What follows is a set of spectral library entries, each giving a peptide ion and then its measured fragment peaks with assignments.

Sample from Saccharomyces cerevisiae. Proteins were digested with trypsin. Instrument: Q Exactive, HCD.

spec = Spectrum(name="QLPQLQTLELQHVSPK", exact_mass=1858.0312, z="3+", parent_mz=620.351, peaks=[(129.065, 18), (129.102, 27, "y1-H2O"), (133.085, 7), (147.112, 18, "y1"), (169.133, 8), (196.144, 25), (197.057, 6), (197.128, 56), (198.124, 6, "int. PQ-CO"), (214.155, 100, "a2"), (224.139, 10, "b2-H2O"), (225.123, 8, "b2-NH3"), (226.118, 68, "int. PQ"), (242.150, 28, "b2"), (244.164, 35, "y2"), (274.891, 6), (293.087, 7), (331.198, 46, "y3"), (339.201, 23, "b3"), (378.176, 5), (424.754, 9), (425.065, 30), (443.073, 7), (449.251, 6, "b4-H2O"), (467.261, 10, "b4"), (567.320, 20, "y5"), (568.309, 6, "int. PQLQT"), (576.331, 26, "y10^2"), (603.319, 9), (695.383, 21, "y6"), (696.895, 9, "y12^2"), (716.397, 18), (734.400, 6), (791.443, 6, "b7-H2O"), (808.461, 23, "y7"), (809.451, 35, "b7"), (817.452, 16), (937.516, 29, "y8"), (1050.589, 19, "y9"), (1151.635, 24, "y10"), (1392.769, 10, "y12")])
Assignment confidence: firm